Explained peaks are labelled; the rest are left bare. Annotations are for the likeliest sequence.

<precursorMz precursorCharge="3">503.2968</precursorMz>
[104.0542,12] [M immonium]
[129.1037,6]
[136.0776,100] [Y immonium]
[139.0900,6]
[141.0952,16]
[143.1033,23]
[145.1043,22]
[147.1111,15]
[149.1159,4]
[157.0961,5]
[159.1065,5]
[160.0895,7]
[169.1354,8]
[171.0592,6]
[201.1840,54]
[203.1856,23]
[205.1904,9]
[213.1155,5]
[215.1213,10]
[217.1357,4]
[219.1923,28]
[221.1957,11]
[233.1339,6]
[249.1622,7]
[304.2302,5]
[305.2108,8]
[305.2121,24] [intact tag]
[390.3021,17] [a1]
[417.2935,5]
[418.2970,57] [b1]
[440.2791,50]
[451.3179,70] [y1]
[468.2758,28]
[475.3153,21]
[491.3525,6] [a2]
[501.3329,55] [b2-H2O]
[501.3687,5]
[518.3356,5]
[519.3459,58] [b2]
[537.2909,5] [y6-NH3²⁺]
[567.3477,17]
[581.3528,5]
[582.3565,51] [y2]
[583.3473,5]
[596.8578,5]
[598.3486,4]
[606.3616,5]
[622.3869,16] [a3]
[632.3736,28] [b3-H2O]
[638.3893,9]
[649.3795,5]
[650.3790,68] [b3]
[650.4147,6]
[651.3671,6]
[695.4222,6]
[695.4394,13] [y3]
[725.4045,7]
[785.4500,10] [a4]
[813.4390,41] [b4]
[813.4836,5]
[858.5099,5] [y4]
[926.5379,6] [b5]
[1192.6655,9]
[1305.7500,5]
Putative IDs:
1. (itraq8)-ITMYLMK(itraq8) [confident]
Mods: an iTRAQ 8-plex tag on the N-terminus and an iTRAQ 8-plex tag on K7
Chemical formula: C55[13C]14H118N14[15N]2O16S2
Error: -5.2 ppm
Bond coverage: 6 of 6
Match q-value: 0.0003
Protein match: Sulfide:quinone oxidoreductase, mitochondrial (Sqor, Q9R112)
Protein positions: 412-418
Taxon: Mus musculus
Residues whose order the peaks leave open: none

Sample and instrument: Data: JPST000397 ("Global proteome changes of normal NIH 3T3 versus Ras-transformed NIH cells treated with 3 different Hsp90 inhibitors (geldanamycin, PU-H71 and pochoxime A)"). Sample organism: Mus musculus. The sample: material: cultured fibroblast cells; time: 24 h treatment; medium: DMEM with 10% fetal bovine serum; mixed in run: normal NIH-3T3 and Ras-transformed NIH-3T3 cells treated with vehicle (DMSO), geldanamycin, PU-H71 or pochoxime A. Protein cleavage by trypsin. Mass spectrometer: TripleTOF 5600.